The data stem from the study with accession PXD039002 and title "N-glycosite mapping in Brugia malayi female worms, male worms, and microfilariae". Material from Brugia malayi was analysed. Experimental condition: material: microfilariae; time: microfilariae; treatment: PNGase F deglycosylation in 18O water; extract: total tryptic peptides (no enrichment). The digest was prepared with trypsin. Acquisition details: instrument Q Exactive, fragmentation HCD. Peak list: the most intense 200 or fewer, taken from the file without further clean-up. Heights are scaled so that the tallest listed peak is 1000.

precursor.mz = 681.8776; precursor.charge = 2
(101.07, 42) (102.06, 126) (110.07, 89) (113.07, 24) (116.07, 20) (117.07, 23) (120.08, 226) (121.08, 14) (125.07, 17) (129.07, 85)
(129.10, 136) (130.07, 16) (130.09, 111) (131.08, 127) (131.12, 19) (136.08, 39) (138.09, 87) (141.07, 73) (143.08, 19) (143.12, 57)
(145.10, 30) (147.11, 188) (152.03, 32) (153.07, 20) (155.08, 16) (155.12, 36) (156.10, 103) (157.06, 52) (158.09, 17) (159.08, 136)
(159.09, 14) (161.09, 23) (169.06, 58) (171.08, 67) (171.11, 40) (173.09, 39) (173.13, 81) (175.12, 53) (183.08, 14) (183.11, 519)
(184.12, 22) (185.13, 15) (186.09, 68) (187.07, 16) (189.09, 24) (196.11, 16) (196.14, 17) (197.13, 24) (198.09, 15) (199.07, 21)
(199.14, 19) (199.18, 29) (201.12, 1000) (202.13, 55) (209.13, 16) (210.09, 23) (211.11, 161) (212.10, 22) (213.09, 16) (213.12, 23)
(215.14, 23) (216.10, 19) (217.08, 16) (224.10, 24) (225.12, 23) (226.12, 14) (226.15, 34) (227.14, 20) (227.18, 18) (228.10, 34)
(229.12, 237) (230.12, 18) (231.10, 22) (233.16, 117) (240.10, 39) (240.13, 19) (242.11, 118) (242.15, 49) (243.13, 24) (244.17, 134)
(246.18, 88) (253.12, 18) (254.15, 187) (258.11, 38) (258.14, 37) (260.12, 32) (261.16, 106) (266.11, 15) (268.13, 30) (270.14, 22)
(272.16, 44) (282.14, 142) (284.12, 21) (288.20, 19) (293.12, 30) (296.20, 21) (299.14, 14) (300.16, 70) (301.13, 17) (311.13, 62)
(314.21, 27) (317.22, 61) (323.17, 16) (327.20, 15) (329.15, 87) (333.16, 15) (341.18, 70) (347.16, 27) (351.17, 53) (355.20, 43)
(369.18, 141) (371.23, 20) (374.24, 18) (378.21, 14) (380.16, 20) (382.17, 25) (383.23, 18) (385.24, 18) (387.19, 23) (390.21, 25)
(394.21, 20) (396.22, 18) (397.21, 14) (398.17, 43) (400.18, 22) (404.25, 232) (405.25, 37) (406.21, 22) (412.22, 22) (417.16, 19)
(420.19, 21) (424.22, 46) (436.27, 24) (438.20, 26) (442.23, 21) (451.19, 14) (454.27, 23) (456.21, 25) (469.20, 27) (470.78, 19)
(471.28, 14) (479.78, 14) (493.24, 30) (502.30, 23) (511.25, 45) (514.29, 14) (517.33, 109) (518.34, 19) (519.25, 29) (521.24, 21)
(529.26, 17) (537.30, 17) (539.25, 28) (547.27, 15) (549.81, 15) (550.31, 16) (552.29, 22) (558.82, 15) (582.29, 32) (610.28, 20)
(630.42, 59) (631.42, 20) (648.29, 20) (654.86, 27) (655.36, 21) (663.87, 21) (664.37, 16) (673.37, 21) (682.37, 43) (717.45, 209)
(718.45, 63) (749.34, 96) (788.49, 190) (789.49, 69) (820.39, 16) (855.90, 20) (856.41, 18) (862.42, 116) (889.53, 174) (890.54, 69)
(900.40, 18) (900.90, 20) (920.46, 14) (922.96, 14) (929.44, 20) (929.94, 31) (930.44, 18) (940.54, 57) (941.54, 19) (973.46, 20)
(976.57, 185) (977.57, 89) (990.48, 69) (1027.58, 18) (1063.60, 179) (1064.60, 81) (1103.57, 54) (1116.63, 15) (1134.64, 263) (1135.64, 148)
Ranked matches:
* EVASSTASLISAVK	99%
PTMs: none; Molecular formula: C58H103N15O22; Monoisotopic mass: 1361.7402 Da; Precursor error: +0.3 ppm; Matched intensity: 53%; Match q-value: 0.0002
Ions assigned: 102.06 a1, 129.10 y1-H2O, 130.09 y1-NH3, 131.08 internal-AS-CO, 141.07 internal-AS-H2O, 143.12 internal-VA-CO, 145.10 internal-TA-CO, 147.11 y1, 155.08 internal-TA-H2O, 159.08 internal-AS, 161.09 internal-ST-CO, 171.08 internal-ST-H2O, 171.11 internal-VA, 173.09 internal-TA, 189.09 internal-ST, 199.18 internal-LI-CO, 201.12 a2, 202.13 a2 M+1, 211.11 b2-H2O, 227.18 internal-LI, 229.12 b2, 230.12 b2 M+1, 240.13 internal-VAS-H2O, 242.11 internal-STA-H2O, 246.18 y2, 258.14 internal-VAS, 260.12 internal-STA, 272.16 a3, 282.14 b3-H2O, 296.20 internal-SLI-H2O, 300.16 b3, 314.21 internal-SLI, 317.22 y3, 347.16 internal-ASST, 369.18 b4-H2O, 371.23 internal-ISAV, 385.24 internal-ASLI, 387.19 b4, 404.25 y4, 405.25 y4 M+1, 436.27 y9-H2O²⁺, 456.21 b5-H2O, 479.78 y10-H2O²⁺, 517.33 y5, 518.34 y5 M+1, 558.82 y12-H2O²⁺, 630.42 y6, 631.42 y6 M+1, 673.37 parent-NH3²⁺, 717.45 y7, 718.45 y7 M+1, 788.49 y8, 789.49 y8 M+1, 889.53 y9, 890.54 y9 M+1, 976.57 y10, 977.57 y10 M+1, 1063.60 y11, 1064.60 y11 M+1, 1116.63 y12-H2O, 1134.64 y12, 1135.64 y12 M+1